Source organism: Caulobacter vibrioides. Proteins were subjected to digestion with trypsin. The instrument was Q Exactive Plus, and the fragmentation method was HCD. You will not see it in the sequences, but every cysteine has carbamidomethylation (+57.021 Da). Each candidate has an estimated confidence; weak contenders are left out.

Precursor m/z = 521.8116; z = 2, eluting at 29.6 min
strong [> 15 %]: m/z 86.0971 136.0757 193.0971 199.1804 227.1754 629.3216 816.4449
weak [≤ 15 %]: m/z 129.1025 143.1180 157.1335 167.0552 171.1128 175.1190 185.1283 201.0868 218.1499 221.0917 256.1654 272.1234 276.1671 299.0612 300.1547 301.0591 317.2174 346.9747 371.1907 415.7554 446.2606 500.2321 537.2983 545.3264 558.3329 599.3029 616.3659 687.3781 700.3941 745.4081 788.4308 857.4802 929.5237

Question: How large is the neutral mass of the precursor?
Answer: A neutral mass of 1041.609 Da follows from (m/z − 1.00728) × 2.

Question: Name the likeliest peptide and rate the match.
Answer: LIAEAVEVAK
How sure: 99%
Close rivals: -

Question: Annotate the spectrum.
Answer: 86.0971 (Imm-L/I), 129.1025 (y1-H2O), 143.1180 (internal-AV-CO), 157.1335 (internal-IA-CO), 171.1128 (internal-AV), 185.1283 (internal-IA), 199.1804 (a2), 201.0868 (internal-AE), 218.1499 (y2), 227.1754 (b2), 272.1234 (internal-AEA), 300.1547 (internal-EAV), 317.2174 (y3), 371.1907 (internal-AEAV), 446.2606 (y4), 545.3264 (y5), 616.3659 (y6), 745.4081 (y7), 816.4449 (y8), 929.5237 (y9)

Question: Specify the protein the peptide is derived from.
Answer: beta-glucosidase (CCNA_03149, A0A0H3CBJ4), residues 537 to 546.